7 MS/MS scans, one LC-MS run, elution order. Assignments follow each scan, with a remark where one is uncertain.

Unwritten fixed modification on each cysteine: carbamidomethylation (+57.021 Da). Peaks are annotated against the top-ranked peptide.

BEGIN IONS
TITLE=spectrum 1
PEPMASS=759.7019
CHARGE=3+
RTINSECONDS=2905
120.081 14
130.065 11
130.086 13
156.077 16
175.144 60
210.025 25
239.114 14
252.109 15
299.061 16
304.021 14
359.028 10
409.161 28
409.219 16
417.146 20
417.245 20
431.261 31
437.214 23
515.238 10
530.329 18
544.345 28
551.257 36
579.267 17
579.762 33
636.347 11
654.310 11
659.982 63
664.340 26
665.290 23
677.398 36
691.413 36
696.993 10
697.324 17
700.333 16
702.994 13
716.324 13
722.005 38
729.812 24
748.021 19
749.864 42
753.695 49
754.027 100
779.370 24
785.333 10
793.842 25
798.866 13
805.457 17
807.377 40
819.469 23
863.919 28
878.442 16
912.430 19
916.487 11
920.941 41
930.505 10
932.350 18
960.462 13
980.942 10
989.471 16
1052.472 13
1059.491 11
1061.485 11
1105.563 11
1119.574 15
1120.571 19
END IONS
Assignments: 120.081: F immonium; 130.086: y1-NH3; 409.219: a4; 437.214: b4; 551.257: b5; 636.347: a6; 659.982: y17(3+); 664.340: b6; 702.994: y18(3+); 722.005: y19(3+); 753.695: prec-H2O(3+); 754.027: prec-NH3(3+); 807.377: y14(2+); 863.919: y15(2+); 912.430: y16-NH3(2+); 920.941: y16(2+); 989.471: y17(2+)
Putative IDs:
1. LGEHNIKVLEGNEQFINAAK + an iron(III) ion in place of three protons (+52.911 Da) (site open), probability 35%

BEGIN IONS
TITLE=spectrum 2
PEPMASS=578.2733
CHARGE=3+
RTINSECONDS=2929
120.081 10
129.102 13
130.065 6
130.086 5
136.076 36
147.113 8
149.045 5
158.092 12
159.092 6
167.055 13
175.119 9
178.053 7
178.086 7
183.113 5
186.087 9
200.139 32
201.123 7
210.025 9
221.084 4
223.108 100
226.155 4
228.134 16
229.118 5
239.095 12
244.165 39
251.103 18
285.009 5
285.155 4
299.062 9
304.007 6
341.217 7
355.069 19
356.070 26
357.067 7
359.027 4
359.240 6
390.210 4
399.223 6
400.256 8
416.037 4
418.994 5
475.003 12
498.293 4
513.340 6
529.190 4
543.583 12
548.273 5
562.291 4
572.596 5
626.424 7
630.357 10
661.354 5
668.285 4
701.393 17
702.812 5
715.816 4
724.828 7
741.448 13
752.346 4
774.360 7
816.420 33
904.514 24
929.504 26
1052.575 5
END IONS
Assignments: no ion series assigned
Putative IDs: no peptide assigned

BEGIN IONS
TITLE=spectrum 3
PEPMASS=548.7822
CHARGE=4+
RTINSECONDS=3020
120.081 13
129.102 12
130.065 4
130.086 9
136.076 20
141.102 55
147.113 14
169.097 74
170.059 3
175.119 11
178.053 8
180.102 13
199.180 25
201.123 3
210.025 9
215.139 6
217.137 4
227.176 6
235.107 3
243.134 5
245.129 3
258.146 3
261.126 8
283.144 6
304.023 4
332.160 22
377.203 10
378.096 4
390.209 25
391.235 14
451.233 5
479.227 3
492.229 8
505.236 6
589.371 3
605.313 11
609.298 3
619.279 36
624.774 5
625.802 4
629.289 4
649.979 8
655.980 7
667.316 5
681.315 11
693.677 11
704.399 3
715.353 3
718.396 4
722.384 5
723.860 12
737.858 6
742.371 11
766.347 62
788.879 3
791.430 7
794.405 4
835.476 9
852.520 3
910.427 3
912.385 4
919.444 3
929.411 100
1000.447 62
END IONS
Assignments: 129.102: y1-H2O; 130.086: y1-NH3; 147.113: y1; 180.102: y3-H2O(2+); 199.180: a2; 227.176: b2; 258.146: y2-H2O; 377.203: y3; 492.229: y4; 605.313: y5; 655.980: y16(3+); 681.315: b11(2+); 693.677: y17(3+); 718.396: y6; 737.858: b12(2+); 788.879: y13-H2O(2+); 794.405: b13(2+); 910.427: y15-NH3(2+)
Putative IDs:
1. LLEEIEEKNPQLIIDTEK with a calcium ion in place of two protons (+37.947 Da); the site is not settled, probability 40%

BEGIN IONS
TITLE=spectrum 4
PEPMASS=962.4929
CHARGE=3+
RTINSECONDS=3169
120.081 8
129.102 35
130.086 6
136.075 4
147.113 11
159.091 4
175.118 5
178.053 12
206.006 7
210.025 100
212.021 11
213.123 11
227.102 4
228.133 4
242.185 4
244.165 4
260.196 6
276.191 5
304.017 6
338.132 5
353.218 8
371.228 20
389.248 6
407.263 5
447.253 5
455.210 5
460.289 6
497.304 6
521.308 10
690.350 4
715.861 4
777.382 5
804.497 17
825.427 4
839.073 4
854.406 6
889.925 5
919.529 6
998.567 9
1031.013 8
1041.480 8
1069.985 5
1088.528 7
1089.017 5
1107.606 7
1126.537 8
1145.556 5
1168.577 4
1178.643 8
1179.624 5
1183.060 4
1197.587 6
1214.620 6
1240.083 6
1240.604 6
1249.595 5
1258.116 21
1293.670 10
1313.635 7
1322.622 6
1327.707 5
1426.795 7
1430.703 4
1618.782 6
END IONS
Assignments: 120.081: F immonium; 129.102: y1-H2O; 130.086: y1-NH3; 147.113: y1; 227.102: EP internal; 228.133: QV internal; 242.185: b2; 260.196: y2; 353.218: b3-H2O; 371.228: b3; 407.263: y3; 455.210: PELD internal; 521.308: y4; 715.861: y13(2+); 804.497: y7; 825.427: b7; 839.073: y24(3+); 854.406: b16(2+); 889.925: b17(2+); 919.529: y8; 1031.013: y20(2+); 1041.480: b20(2+); 1069.985: b21(2+); 1088.528: y21(2+); 1107.606: y10; 1126.537: b22(2+); 1168.577: b11; 1178.643: y11; 1183.060: b23(2+); 1240.083: b24(2+); 1249.595: y24-NH3(2+); 1258.116: y24(2+); 1293.670: y12; 1313.635: b25(2+); 1322.622: y25(2+); 1430.703: y13; 1618.782: y15
Putative IDs:
1. KIEPELDGSAQVTSHDASTN[+0.9840]GLINFIK, probability 99%
Mass error: +4.0 ppm | Source protein: Glucose-6-phosphate isomerase (GPI, P06744)

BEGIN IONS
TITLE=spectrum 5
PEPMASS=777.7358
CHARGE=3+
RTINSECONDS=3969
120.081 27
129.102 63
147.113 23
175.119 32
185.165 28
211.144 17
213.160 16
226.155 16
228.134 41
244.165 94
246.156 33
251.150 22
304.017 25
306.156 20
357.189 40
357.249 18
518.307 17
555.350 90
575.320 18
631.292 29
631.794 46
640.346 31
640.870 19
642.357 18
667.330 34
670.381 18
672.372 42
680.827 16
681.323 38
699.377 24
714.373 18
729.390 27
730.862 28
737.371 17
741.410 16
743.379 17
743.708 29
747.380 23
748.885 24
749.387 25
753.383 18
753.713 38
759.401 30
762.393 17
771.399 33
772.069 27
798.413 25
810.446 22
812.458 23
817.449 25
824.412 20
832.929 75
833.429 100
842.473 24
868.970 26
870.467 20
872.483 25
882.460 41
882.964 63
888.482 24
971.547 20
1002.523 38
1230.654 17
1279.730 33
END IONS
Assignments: 175.119: y1; 246.156: y2; 357.189: y3-H2O; 575.320: y5; 631.292: b11(2+); 672.372: y6; 680.827: b12(2+); 759.401: y7; 772.069: prec-NH3(3+); 810.446: b7; 872.483: y8; 971.547: y9
Putative IDs:
1. LLSRPQDVLEGVVLSPSLEAR and an iron(III) ion in place of three protons (+52.911 Da), position not fixed by the fragments, probability 40%

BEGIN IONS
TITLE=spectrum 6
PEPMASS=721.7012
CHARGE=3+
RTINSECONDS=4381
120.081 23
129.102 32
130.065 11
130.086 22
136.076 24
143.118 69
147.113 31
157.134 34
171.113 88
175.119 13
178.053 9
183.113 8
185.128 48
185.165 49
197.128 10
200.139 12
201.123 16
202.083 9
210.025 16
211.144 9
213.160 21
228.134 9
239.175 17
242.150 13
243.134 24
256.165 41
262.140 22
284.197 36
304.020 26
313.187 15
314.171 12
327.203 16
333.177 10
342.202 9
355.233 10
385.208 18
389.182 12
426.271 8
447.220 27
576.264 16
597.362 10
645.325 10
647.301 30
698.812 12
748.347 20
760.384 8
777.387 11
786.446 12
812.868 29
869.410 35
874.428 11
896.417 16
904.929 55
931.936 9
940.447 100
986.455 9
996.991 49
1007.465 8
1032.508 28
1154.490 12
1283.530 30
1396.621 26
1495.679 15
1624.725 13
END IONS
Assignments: 129.102: y1-H2O; 130.086: y1-NH3; 143.118: a2; 147.113: y1; 157.134: AI-CO internal; 171.113: b2; 185.128: AI internal; 185.165: VL-CO internal; 200.139: NL-CO internal; 213.160: VL internal; 228.134: NL internal; 243.134: LE internal; 256.165: AIA internal; 262.140: y2; 284.197: b3; 314.171: ALE internal; 327.203: AIAA internal; 333.177: y3; 342.202: LEV internal; 355.233: b4; 385.208: AALE internal; 426.271: b5; 447.220: y4; 576.264: y5; 647.301: y6; 698.812: y12(2+); 748.347: y13(2+); 760.384: y7; 812.868: y14(2+); 869.410: y15(2+); 874.428: y8; 896.417: y16-NH3(2+); 904.929: y16(2+); 931.936: y17-NH3(2+); 940.447: y17(2+); 996.991: y18(2+); 1032.508: y19(2+); 1154.490: y10; 1283.530: y11; 1396.621: y12; 1495.679: y13; 1624.725: y14
Putative IDs:
1. VAIAALEVLEEENLAENADK plus a sodium ion in place of a proton (+21.982 Da), site not determined, probability 90%
Source protein: Ornithine aminotransferase, mitochondrial (OAT, P04181)

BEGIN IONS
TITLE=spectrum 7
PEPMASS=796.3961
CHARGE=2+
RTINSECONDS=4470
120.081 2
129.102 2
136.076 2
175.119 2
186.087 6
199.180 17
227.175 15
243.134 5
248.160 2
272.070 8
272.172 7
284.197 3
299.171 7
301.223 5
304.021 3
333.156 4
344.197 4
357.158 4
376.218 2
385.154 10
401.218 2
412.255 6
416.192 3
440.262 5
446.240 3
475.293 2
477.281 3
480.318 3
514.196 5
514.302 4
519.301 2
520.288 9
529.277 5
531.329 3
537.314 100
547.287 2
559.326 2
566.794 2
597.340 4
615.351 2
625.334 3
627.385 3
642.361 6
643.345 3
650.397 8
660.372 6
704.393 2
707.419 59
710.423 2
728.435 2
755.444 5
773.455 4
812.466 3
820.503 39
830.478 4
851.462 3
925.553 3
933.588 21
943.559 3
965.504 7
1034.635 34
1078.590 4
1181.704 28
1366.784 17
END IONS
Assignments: 120.081: F immonium; 129.102: y1-H2O; 248.160: y2; 272.070: b2; 357.158: a3; 376.218: y3; 385.154: b3; 514.196: b4; 704.393: y6; 851.462: y7; 965.504: y8; 1078.590: y9
Putative IDs:
1. CQ[-17.0265]LEINFNTLQTK, probability 40%

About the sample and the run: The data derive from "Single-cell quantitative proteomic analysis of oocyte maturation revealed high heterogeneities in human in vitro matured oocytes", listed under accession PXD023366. Sample species: Homo sapiens. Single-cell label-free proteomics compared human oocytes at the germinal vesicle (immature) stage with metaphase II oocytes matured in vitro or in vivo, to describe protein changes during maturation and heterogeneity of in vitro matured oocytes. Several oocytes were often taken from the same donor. Conditions of this sample: material: oocyte (single cell); time: metaphase II; treatment: in vitro maturation. Digest: trypsin. Acquired on Q Exactive HF with HCD.